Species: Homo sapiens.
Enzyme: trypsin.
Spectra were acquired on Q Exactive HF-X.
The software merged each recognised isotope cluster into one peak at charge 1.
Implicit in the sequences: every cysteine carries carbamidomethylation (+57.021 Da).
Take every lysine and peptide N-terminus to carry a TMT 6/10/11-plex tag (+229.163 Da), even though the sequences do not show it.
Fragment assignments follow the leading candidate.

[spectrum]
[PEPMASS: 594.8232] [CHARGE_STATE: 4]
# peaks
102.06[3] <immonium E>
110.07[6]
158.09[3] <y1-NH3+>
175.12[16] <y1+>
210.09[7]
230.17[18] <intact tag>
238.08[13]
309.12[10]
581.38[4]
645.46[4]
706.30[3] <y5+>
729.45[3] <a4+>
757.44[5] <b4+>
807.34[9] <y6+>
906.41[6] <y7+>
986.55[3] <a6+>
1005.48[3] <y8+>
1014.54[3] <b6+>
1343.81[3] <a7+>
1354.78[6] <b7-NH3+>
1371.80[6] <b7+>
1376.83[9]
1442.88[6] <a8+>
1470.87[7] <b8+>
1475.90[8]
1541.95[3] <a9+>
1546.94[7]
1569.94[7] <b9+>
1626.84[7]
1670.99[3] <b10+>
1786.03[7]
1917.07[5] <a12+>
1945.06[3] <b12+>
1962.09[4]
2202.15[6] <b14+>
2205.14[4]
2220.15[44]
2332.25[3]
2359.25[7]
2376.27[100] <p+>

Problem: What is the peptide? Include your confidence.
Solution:
1) LREEQEKVVTNCQER: confident

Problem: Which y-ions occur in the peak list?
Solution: y1, y5, y6, y7 and y8.

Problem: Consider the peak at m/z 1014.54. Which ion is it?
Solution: That peak, m/z 1014.54, is b6+: the first 6 residues (LREEQE), charge 1+.